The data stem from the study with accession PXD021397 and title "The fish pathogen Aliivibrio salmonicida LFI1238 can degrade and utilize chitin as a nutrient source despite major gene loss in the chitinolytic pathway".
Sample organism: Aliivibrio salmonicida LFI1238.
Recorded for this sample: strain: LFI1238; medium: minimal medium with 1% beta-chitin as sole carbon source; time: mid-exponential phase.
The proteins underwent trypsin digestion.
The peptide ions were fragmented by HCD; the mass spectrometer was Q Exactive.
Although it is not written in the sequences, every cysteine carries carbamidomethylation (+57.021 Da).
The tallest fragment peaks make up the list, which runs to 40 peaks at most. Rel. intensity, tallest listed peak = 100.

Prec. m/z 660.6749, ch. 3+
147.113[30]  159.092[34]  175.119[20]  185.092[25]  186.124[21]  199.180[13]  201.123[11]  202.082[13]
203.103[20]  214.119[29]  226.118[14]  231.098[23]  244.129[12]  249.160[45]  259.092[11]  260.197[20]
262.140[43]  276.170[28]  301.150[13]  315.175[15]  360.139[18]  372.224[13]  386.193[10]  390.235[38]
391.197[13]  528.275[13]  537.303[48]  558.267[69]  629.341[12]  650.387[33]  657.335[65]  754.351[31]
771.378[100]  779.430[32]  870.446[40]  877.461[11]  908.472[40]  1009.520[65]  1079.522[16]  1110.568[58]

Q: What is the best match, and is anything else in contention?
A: KGDAWVNVTTEELFKDK (0.99)

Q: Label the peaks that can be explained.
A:
m/z 147.11: y1
m/z 262.14: y2
m/z 390.24: y3
m/z 537.30: y4
m/z 650.39: y5
m/z 779.43: y6
m/z 908.47: y7
m/z 1009.52: y8
m/z 1110.57: y9
m/z 186.12: b2
m/z 301.15: b3
m/z 558.27: b5
m/z 657.34: b6
m/z 771.38: b7
m/z 386.19: b7^2
m/z 870.45: b8
m/z 244.13: y2-18
m/z 372.22: y3-18
m/z 754.35: b7-17
m/z 629.34: a6
m/z 185.09: TT-18 internal
m/z 201.12: VT internal
m/z 203.10: TT internal
m/z 214.12: VN internal
m/z 231.10: TE internal
m/z 259.09: EE internal
m/z 276.17: FK internal
m/z 360.14: TEE internal
m/z 391.20: FKD internal
m/z 159.09: W immonium

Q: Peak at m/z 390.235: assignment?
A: m/z 390.235 is assigned as y3, that is, the last 3 residues (KDK), charge 1+.

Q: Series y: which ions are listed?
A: y1, y2, y3, y4, y5, y6, y7, y8 and y9.